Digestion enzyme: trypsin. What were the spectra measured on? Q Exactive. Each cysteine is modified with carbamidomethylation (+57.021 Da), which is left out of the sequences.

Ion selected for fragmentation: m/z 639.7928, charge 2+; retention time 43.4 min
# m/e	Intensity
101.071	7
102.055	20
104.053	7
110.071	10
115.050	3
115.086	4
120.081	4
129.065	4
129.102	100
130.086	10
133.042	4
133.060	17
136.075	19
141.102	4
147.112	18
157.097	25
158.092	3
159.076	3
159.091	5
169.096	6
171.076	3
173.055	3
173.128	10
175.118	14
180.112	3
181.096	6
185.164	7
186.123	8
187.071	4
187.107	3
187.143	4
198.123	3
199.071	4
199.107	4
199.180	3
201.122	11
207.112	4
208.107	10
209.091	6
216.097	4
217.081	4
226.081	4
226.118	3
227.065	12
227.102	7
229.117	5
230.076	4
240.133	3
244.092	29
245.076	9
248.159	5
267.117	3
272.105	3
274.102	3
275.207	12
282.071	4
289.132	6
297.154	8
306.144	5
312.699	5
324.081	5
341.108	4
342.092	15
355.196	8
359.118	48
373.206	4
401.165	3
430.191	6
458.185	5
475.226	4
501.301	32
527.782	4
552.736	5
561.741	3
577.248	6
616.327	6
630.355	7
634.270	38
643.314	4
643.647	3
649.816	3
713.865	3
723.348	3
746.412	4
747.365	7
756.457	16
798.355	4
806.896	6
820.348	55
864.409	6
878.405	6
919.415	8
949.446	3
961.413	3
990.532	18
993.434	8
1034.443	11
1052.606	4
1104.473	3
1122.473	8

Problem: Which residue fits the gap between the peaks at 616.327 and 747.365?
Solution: Gap: 131.038 | Match: methionine (M) | Residue mass: 131.040

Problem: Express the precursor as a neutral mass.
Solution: 1277.571 Da, calculated as (m/z − 1.00728) × 2.

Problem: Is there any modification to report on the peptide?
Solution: No.

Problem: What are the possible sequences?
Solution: GVEDMMDPEKK
Estimated confidence: 0.90

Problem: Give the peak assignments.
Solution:
E immonium	102.06
M immonium	104.05
a2	129.10
y1-NH3	130.09
y1	147.11
b2	157.10
y2	275.21
int(PEK)	355.20
b4	401.17
y4	501.30
y9-H2O^2	552.74
y9^2	561.74
y5	616.33
y6	747.37
y7	878.41
y8	993.43
y9-H2O	1104.47
y9	1122.47
Probably co-isolated: DQDVWGGNCAR, 2+, precursor 639.27. Ions: y1 175.12, b2 244.09, b3 359.12, b4 458.19, y5 577.25, y6 634.27, y7 820.35, y8 919.42, y9 1034.44